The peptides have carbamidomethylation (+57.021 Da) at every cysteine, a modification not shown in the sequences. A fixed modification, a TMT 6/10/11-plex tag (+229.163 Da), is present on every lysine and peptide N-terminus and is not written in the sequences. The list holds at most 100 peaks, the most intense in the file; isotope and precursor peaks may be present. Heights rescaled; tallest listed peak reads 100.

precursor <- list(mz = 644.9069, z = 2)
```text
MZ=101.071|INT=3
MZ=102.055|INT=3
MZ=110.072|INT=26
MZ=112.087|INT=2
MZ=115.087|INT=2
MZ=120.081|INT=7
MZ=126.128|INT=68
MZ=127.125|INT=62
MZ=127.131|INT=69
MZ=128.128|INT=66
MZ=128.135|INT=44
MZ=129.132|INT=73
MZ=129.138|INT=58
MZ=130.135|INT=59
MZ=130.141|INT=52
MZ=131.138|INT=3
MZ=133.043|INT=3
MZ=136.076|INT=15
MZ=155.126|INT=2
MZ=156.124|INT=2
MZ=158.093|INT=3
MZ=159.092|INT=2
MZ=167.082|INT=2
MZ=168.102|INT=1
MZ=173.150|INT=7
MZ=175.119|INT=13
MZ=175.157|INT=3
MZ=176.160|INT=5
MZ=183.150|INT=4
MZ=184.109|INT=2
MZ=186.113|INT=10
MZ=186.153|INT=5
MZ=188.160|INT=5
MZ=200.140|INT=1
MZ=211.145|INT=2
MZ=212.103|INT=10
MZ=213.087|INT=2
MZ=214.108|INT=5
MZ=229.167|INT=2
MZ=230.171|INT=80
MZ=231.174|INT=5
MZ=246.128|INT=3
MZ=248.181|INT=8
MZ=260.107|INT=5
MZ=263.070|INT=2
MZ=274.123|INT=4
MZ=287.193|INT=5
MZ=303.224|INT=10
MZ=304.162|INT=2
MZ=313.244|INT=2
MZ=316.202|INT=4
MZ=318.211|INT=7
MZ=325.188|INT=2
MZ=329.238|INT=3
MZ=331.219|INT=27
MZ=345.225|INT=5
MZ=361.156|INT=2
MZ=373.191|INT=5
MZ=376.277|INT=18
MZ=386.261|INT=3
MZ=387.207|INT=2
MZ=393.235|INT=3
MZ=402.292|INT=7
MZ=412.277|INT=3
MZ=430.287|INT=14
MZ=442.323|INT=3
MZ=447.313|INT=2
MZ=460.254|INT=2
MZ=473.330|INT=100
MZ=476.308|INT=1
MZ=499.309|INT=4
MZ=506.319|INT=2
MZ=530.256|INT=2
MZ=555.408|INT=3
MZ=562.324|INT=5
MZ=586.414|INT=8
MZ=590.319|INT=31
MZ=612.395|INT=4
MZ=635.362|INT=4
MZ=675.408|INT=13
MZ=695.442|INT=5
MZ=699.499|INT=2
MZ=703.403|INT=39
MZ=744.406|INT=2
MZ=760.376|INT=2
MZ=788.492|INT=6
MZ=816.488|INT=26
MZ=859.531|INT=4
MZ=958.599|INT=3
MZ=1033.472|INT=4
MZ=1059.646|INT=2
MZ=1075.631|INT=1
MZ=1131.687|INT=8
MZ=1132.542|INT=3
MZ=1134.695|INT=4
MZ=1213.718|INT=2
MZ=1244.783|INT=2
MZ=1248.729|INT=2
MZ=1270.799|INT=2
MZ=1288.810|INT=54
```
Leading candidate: TVCLIPK
Confidence: 0.99
PTMs: only the fixed ones | Formula: C53[13C]8H107N11[15N]2O14S | Calculated monoisotopic mass: 1287.7990 Da | Precursor mass error: +0.2 ppm | Share of listed intensity explained: 79% | Bond coverage: 6 of 6 | Protein: Glycine dehydrogenase (decarboxylating), mitochondrial (GLDC, P23378) | Observed mass: 1287.799 Da | Residues the ladder does not order: none
Interpreted peaks:
473.33: y2
230.17: whole tag
129.13: tag reporter
127.13: tag reporter
126.13: tag reporter
128.13: tag reporter
127.13: tag reporter
130.14: tag reporter
129.14: tag reporter
1288.81: precursor
130.14: tag reporter
128.14: tag reporter
703.40: b4
590.32: b3
331.22: b1
816.49: b5
376.28: y1
430.29: b2
675.41: a4
303.22: a1
586.41: y3
402.29: a2
788.49: a5
562.32: a3
373.19: VCL internal
231.17: whole tag isotope
859.53: y5
131.14: tag reporter
133.04: C(cam) immonium
412.28: b2-H2O
958.60: y6
699.50: y4
387.21: CLI internal

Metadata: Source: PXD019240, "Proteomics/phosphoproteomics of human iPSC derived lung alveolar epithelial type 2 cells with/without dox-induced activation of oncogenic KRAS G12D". The sample originates from Homo sapiens. Sample details: strain: iPSC line with NKX2-1 GFP and SFTPC tdTomato reporters; material: iPSC-derived alveolar epithelial type 2 cells; genotype: doxycycline-inducible KRAS G12D in AAVS1; extract: whole proteome; tmt mix: doxycycline vs vehicle. Proteins were digested with trypsin. Mass spectrometer used: Q Exactive HF-X. The software merged each recognised isotope cluster into one peak at charge 1.